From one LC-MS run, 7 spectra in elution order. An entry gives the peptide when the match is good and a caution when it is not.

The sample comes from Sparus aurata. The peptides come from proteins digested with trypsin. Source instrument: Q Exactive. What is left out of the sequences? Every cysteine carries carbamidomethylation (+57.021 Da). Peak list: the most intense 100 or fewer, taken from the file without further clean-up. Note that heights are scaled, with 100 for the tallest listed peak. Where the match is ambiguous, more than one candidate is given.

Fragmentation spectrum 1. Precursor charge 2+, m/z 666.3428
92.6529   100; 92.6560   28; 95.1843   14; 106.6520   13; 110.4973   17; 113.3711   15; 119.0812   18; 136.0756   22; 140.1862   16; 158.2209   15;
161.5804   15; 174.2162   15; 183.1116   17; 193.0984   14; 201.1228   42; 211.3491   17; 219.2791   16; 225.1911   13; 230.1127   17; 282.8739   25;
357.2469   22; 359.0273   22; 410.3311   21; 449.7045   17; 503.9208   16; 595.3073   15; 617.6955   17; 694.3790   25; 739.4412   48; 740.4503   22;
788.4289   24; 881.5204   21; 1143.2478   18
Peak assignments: y3 +PLK 357.2469 | y7 788.4289 | b2 +TQ 230.1127
Peptide: TQQWTGLCPLK - fairly high, 90%
PTMs: only the fixed ones
Chemical formula: C59H94N16O17S

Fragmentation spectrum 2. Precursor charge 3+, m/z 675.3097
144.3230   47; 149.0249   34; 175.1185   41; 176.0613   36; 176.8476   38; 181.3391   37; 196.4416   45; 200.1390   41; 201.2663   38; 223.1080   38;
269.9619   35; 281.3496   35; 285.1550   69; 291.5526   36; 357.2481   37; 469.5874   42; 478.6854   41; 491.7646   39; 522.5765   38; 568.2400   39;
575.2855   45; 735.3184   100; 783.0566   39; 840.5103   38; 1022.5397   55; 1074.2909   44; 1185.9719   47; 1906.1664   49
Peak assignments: y1 +R 175.1185 | y5 575.2855 | y6 +C 735.3184 | b3 +GLN 285.1550
Peptide: GLNLTTPGESDGFCANSQR - low, 60%

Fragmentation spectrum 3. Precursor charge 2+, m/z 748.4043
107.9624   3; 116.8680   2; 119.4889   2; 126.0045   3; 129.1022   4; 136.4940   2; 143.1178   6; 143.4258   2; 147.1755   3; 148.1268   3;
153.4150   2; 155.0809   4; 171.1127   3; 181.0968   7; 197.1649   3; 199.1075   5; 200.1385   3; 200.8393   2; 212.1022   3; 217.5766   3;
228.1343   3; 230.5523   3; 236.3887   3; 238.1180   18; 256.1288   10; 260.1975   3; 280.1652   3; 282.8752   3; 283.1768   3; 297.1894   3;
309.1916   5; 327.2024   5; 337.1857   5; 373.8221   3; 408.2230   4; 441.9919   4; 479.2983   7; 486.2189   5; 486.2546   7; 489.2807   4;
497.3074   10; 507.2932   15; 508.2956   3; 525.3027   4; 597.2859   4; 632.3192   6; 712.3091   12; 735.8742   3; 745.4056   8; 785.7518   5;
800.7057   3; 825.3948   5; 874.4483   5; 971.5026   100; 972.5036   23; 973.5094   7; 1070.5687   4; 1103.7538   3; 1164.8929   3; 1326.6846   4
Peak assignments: y2 +LK 260.1975 | y6 632.3192 | y7 +L 745.4056 | y8 +E 874.4483 | y9 +P 971.5026 | y9++ 486.2546 | y10 +V 1070.5687 | b2 +GL 171.1127 | b3 +G 228.1343 | b6 +PTV 525.3027 | y1-H2O 129.1022 | b5-H2O 408.2230 | b6-H2O 507.2932 | a2 143.1178 | a3 200.1385 | a6 497.3074 | internal GP 155.0809 | internal PT-H2O 181.0968 | internal PT 199.1075 | internal GPT-H2O 238.1180 | internal GPT 256.1288 | internal PELGAE 597.2859 | b6-H2O isotope 508.2956 | y9 isotope 972.5036 | y9 2nd isotope 973.5094
Peptide: GLGPTVPELGAEDLK - high, 99%
PTMs: none
Chemical formula: C66H110N16O23

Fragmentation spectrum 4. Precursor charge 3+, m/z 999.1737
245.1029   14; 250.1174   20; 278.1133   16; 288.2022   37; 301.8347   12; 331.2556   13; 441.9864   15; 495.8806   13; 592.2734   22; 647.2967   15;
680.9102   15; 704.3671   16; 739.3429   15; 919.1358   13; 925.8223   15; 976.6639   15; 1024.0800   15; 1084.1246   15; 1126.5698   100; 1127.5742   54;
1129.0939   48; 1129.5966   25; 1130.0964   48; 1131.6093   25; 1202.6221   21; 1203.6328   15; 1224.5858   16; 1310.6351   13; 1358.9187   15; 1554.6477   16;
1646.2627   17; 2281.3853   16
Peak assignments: y2 +LR 288.2022 | y5 +EDD 647.2967 | y10 1126.5698 | y21++ 1129.0939 | y22++ +F 1202.6221 | b2 +NY 278.1133 | b5 +SNI 592.2734 | b6 +F 739.3429 | a2 250.1174 | y10 isotope 1127.5742 | y21++ isotope 1129.5966 | y21++ 2nd isotope 1130.0964
Peptide: NYSNIFPPSATLHLSNIPPSVVEDDLR - low, 60%

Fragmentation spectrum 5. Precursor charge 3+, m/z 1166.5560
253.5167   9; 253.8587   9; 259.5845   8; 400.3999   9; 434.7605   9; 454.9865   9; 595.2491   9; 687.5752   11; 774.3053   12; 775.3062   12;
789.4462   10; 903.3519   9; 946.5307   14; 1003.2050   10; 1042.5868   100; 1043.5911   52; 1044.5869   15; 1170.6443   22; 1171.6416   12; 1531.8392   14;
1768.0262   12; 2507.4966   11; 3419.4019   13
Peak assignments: y7 789.4462 | y10 +PGV 1042.5868 | y11 +Q 1170.6443 | y14 +TFL 1531.8392 | b8 774.3053 | b9 +E 903.3519 | b8 isotope 775.3062 | y10 isotope 1043.5911 | y10 2nd isotope 1044.5869 | y11 isotope 1171.6416
Peptide: GGGEVDCVEYDNNTGTGQITFLQPGVTESLALR - low, 60%

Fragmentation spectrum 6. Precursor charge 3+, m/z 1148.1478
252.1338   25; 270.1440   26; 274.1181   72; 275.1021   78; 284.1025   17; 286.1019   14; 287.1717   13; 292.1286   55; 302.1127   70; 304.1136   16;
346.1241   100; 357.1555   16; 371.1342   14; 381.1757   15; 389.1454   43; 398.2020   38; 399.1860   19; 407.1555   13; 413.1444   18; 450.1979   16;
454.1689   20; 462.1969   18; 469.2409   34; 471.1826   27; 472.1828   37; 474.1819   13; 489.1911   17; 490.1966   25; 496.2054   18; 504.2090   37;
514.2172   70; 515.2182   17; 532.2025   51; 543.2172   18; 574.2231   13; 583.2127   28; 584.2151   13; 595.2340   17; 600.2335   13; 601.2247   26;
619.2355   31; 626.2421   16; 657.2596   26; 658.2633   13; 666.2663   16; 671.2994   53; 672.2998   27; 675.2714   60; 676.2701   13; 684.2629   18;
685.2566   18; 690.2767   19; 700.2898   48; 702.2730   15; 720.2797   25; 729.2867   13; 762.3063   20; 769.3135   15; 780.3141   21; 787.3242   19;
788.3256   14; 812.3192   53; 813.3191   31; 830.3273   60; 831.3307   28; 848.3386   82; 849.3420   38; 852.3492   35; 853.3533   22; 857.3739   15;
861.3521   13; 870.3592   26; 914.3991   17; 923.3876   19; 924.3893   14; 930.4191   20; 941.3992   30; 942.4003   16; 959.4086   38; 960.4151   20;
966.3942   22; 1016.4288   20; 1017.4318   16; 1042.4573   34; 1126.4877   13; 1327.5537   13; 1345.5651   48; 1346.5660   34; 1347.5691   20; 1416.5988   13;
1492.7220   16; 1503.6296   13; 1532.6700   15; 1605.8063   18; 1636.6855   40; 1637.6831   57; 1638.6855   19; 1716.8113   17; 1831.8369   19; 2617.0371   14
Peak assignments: y2 +WS 292.1286 | y3 +D 407.1555 | y5 +TS 595.2340 | y6 +A 666.2663 | y8 +GG 780.3141 | y9 +W 966.3942 | y16 1636.6855 | b3 +TED 346.1241 | b4 +W 532.2025 | b5 +S 619.2355 | b6 +T 720.2797 | b7 +Q 848.3386 | b9 +PA 1016.4288 | y2-H2O 274.1181 | y3-H2O 389.1454 | y8-H2O 762.3063 | b5-H2O 601.2247 | b6-H2O 702.2730 | b7-H2O 830.3273 | a4 504.2090 | internal PAT-H2O 252.1338 | internal PAT 270.1440 | internal TSD-H2O 286.1019 | internal TSD 304.1136 | internal TQPA 398.2020 | internal PATE 399.1860 | internal PTAQA 469.2409 | internal PATED 514.2172 | internal PATEDW 700.2898 | internal PATED isotope 515.2182 | b7-H2O isotope 831.3307 | b7 isotope 849.3420 | b9 isotope 1017.4318 | y16 isotope 1637.6831 | y16 2nd isotope 1638.6855
Peptide: TEDWSTQPATEDWSTAPTAQASDWGGATSDWS - fairly high, 90%
PTMs: none
Chemical formula: C148H204N38O58
Probable second peptide in the scan: MDATAAELVEERDTALDFLGQ, 2+, precursor 1148.04. Ions: b5 490.1966 | b7 690.2767 | y13 1492.7220 | y14 1605.8063 | b16 1716.8113 | b17 1831.8369

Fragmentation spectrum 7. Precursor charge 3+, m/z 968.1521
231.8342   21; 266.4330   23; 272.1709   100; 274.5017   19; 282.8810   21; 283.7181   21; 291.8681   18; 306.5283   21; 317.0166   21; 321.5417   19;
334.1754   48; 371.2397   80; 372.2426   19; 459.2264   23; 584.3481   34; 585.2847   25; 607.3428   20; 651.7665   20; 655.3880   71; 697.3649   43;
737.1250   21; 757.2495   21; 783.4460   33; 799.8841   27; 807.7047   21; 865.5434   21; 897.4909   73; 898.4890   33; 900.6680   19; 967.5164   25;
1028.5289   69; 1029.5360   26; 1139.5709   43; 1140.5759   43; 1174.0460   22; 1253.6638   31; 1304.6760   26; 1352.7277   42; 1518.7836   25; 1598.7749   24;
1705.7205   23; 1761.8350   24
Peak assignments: y2 +PR 272.1709 | y3 +V 371.2397 | y5 +NV 584.3481 | y6 +A 655.3880 | y7 +Q 783.4460 | y8 +N 897.4909 | y9 +M 1028.5289 | y11 +YI 1304.6760 | y13 +VD 1518.7836 | b3 +AVY 334.1754 | b15 1598.7749 | b15++ 799.8841 | b16 +Y 1761.8350 | y3 isotope 372.2426 | y8 isotope 898.4890 | y9 isotope 1029.5360
Peptide: AVYLGELATDHDVVDYIMNQANVVPR - fairly high, 90%
PTMs: none
Chemical formula: C128H200N34O41S